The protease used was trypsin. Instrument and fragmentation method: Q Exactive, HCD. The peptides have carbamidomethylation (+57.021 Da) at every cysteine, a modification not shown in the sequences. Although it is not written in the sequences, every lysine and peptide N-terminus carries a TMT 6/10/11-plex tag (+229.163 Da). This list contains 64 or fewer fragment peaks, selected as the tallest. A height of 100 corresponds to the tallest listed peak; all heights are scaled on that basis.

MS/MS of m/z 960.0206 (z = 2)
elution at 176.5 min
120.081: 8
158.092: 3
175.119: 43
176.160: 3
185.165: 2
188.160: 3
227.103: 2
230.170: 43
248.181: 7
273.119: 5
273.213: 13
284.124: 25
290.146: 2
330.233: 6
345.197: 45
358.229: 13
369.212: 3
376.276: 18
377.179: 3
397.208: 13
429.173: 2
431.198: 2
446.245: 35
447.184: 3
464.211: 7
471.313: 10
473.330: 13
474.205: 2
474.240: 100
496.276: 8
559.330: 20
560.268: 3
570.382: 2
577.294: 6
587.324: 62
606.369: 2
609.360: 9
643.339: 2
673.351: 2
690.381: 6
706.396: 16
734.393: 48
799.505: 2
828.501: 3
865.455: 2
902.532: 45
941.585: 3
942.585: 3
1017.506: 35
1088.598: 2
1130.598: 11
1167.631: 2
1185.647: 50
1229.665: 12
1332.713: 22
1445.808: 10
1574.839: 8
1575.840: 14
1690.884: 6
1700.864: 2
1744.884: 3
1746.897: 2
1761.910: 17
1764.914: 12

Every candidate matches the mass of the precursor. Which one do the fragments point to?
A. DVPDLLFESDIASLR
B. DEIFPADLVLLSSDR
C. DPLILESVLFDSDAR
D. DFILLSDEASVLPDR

DEIFPADLVLLSSDR, listed as B. Count of matched b and y ions: 3 for A, 19 for B, 3 for C and 4 for D.

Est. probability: 99%
Peak annotations: 120.081 [F immonium], 158.092 [y1-NH3], 175.119 [y1], 230.170 [tag ion], 273.119 [y2-NH3], 284.124 [int PAD], 290.146 [y2], 345.197 [b1], 377.179 [y3], 397.208 [int PADL], 446.245 [a2], 447.184 [y4-NH3], 464.211 [y4], 474.240 [b2], 496.276 [int PADLV], 559.330 [a3], 560.268 [y5-NH3], 577.294 [y5], 587.324 [b3], 609.360 [int PADLVL], 673.351 [y6-NH3], 690.381 [y6], 706.396 [a4], 734.393 [b4], 902.532 [y8], 1017.506 [b7], 1088.598 [y10], 1130.598 [b8], 1167.631 [y11-H2O], 1185.647 [y11], 1229.665 [b9], 1332.713 [y12], 1445.808 [y13], 1574.839 [y14], 1575.840 [y14 iso1]